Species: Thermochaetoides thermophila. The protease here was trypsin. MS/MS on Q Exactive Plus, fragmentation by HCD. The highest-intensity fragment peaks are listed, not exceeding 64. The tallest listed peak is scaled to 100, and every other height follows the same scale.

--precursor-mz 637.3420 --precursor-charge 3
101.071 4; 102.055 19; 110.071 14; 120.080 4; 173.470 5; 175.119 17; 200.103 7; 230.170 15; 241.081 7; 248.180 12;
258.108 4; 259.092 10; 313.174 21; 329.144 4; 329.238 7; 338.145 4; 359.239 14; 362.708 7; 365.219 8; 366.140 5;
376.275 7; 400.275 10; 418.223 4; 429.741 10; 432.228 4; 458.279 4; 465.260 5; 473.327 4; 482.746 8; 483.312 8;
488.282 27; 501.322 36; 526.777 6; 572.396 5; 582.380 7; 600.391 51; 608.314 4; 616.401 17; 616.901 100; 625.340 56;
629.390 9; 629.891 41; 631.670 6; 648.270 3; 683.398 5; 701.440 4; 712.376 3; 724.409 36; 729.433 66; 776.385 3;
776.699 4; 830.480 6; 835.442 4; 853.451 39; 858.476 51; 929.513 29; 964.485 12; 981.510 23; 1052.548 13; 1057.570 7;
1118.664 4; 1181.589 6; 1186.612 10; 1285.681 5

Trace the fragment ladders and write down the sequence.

Precursor record: m/z 637.3420 | charge 3+ | neutral mass 1909.004 Da.

y ladder, read from the C-terminal end, beginning with water plus a proton (19.018):
y1 175.119: +156.101 = R
y3 359.239: +184.120 = a gap, perhaps A + L/I
y4 488.282: +129.043 = E
y5 625.340: +137.058 = H
y6 724.409: +99.069 = V
y7 853.451: +129.042 = E
y8 981.510: +128.059 = Q
y9 1052.548: +71.038 = A
y10 1181.589: +129.041 = tentatively E
MH+ exceeds the last y ion by 728.42, corresponding to a stretch that the mass alone does not identify

b-ion ladder, read starting at the N-terminus, from a single proton (1.007):
b1 329.238: +328.231 = V with the terminal +229.16
b2 400.275: +71.037 = A
b3 501.322: +101.047 = T
b4 600.391: +99.069 = V
b5 729.433: +129.042 = E
b6 858.476: +129.043 = tentatively E
b7 929.513: +71.037 = A
b8 1057.570: +128.057 = Q
b9 1186.612: +129.042 = E
b10 1285.681: +99.069 = V

These singly charged ions give only part of the sequence: (+229.16)-VATVE<gap 129.043>AQEVHE<gap 184.120>R.

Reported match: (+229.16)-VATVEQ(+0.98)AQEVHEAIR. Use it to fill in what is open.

Q(+0.98) accounts for the 129.043 gap (calc. 129.043).
AI accounts for the 184.120 gap (calc. 184.121).
The peptide's calculated mass is 1909.011 Da.

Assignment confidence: firm, 99%
Assignments:
mz,ion
175.119,y1
359.239,y3
488.282,y4
625.340,y5
313.174,y5²⁺
724.409,y6
362.708,y6²⁺
853.451,y7
981.510,y8
1052.548,y9
526.777,y9²⁺
1181.589,y10
329.238,b1
400.275,b2
501.322,b3
600.391,b4
729.433,b5
858.476,b6
929.513,b7
1057.570,b8
1186.612,b9
1285.681,b10
608.314,y5-NH3
835.442,y7-H2O
418.223,y7-H2O²⁺
964.485,y8-NH3
482.746,y8-NH3²⁺
483.312,b3-H2O
582.380,b4-H2O
473.327,a3
572.396,a4
701.440,a5
830.480,a6
631.670,precursor-NH3³⁺
200.103,internal AQ
241.081,internal EQ(+0.98)-H2O
258.108,internal QE
259.092,internal EQ(+0.98)
329.144,internal Q(+0.98)AQ
338.145,internal HEA
101.071,imm(Q)
102.055,imm(E)
110.071,imm(H)
230.170,cleaved tag